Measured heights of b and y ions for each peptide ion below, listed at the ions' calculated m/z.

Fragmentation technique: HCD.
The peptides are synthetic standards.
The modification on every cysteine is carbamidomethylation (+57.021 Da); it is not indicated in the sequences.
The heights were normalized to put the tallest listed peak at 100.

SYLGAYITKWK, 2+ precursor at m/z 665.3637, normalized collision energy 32
147.113, 8 <y1>
251.103, 100 <b2>
333.192, 19 <y2>
338.213, 1 <y5(2+)>
364.187, 9 <b3>
419.745, 4 <y6(2+)>
421.208, 6 <b4>
455.263, 5 <y7(2+)>
461.287, 13 <y3>
483.774, 13 <y8(2+)>
492.245, 6 <b5>
540.316, 33 <y9(2+)>
562.335, 28 <y4>
621.848, 5 <y10(2+)>
655.309, 3 <b6>
675.419, 21 <y5>
768.393, 1 <b7>
838.482, 27 <y6>
869.440, 1 <b8>
909.519, 15 <y7>
966.541, 78 <y8>
997.535, 1 <b9>
1079.625, 34 <y9>
1183.615, 2 <b10>
1242.688, 1 <y10>

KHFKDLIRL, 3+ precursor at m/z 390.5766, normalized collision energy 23
132.102, 100 <y1>
271.166, 7 <b4(2+)>
288.203, 6 <y2>
328.679, 7 <b5(2+)>
401.287, 15 <y3>
413.230, 2 <b3>
452.784, 13 <y7(2+)>
514.371, 16 <y4>
521.314, 87 <y8(2+)>
629.398, 20 <y5>
757.493, 8 <y6>
904.561, 3 <y7>

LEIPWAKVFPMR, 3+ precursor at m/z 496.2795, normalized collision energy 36
175.119, 18 <y1>
243.134, 66 <b2>
389.226, 4 <y6(2+)>
403.212, 26 <y3>
424.744, 4 <y7(2+)>
517.784, 18 <y8(2+)>
550.281, 47 <y4>
566.310, 61 <y9(2+)>
622.852, 5 <y10(2+)>
649.349, 60 <y5>
777.444, 46 <y6>
848.481, 100 <y7>
1034.560, 32 <y8>
1131.613, 17 <y9>